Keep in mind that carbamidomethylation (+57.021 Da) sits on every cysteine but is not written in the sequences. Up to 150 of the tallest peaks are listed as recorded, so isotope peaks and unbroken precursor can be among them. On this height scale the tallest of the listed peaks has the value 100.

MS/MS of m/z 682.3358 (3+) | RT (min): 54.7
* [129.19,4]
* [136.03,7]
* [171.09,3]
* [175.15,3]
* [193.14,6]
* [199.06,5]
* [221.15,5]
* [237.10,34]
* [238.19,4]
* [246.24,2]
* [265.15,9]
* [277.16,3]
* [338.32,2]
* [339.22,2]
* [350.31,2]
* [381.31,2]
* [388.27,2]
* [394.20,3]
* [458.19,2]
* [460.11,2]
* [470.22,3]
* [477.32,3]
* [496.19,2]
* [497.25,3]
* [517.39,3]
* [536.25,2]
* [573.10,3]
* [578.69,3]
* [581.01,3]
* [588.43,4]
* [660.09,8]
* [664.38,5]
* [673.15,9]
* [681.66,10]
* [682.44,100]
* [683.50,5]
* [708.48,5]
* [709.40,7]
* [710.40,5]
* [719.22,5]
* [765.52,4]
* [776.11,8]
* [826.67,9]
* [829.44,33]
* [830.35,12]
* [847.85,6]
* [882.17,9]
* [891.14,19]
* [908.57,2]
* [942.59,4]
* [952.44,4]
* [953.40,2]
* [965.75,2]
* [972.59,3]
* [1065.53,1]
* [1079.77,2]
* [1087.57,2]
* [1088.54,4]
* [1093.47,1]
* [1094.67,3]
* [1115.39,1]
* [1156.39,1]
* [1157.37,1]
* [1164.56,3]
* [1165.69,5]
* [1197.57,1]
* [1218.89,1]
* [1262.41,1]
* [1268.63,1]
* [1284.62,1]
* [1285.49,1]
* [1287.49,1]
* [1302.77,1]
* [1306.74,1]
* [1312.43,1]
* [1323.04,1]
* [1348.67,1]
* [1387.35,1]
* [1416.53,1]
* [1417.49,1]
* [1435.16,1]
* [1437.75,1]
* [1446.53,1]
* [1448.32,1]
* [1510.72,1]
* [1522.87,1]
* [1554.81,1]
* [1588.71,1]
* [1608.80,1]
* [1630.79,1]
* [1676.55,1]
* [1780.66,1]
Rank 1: TYETIDENHIPTNTIQR [99%]
Modified residues: none
Chemical formula: C87H137N25O32
Calculated mass: 2043.9861 Da
Precursor mass error: -0.3 ppm
Protein match: NADH-ubiquinone oxidoreductase chain 5 (mt-nd5, Q9MIY0)
Location: 440-456
Protein's organism: Danio rerio
Residues whose order the peaks leave open: D6-N8, P11-N13, T14-Q16
What each peak is: 175.15 y1; 517.39 y4; 829.44 y7; 942.59 y8; 1079.77 y9; 1437.75 y12; 719.22 y12(2+); 776.11 y13(2+); 826.67 y14(2+); 891.14 y15(2+); 972.59 y16(2+); 265.15 b2; 394.20 b3; 882.17 y15-H2O(2+); 477.32 b4-H2O; 237.10 a2; 136.03 immonium Y; 830.35 y7 M+1

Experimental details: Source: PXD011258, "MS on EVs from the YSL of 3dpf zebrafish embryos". This one is from Danio rerio. Experimental condition: material: extracellular vesicles. The proteins underwent trypsin digestion. The instrument was LTQ Orbitrap, and the fragmentation method was HCD. Fragment m/z values are accurate only to about 0.5.